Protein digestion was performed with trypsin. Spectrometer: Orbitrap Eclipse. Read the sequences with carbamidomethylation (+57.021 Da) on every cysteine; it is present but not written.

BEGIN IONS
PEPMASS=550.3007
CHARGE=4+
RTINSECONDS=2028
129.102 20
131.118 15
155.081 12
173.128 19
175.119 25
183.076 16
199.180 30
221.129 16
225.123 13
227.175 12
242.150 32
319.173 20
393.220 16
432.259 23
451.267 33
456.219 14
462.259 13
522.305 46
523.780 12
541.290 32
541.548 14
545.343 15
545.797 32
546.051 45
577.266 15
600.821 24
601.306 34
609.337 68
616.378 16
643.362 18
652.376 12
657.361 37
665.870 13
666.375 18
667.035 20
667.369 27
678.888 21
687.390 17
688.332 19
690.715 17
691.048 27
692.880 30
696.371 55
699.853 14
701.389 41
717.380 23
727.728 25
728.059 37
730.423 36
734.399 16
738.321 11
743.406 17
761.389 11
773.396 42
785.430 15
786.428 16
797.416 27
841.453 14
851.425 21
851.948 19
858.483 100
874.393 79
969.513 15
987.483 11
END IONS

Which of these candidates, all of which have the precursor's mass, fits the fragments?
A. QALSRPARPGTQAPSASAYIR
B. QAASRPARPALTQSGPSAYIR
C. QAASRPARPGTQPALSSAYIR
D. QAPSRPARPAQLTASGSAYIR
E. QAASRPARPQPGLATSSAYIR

Which one? E, QAASRPARPQPGLATSSAYIR.

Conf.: firm, 99%
Explained peaks: 175.12 [y1], 183.08 [b2-NH3], 451.27 [y3], 522.31 [y4], 523.78 [b10-NH3++], 545.80 [parent-H2O++++], 546.05 [parent-NH3++++], 600.82 [b12-NH3++], 609.34 [y5], 643.36 [y18+++], 657.36 [b13-NH3++], 665.87 [b13++], 666.38 [b13++ iso1], 667.04 [y19+++], 667.37 [y19+++ iso1], 690.72 [y20+++], 691.05 [y20+++ iso1], 692.88 [b14-NH3++], 696.37 [y6], 701.39 [b14++], 743.41 [b15-NH3++], 785.43 [y15-H2O++], 786.43 [b16-H2O++], 797.42 [y7], 851.43 [y8-NH3]
Looks chimeric with: LQQNALLSGR [z=2] - 242.15 [b2], 319.17 [y3], 432.26 [y4], 545.34 [y5], 616.38 [y6], 730.42 [y7], 858.48 [y8]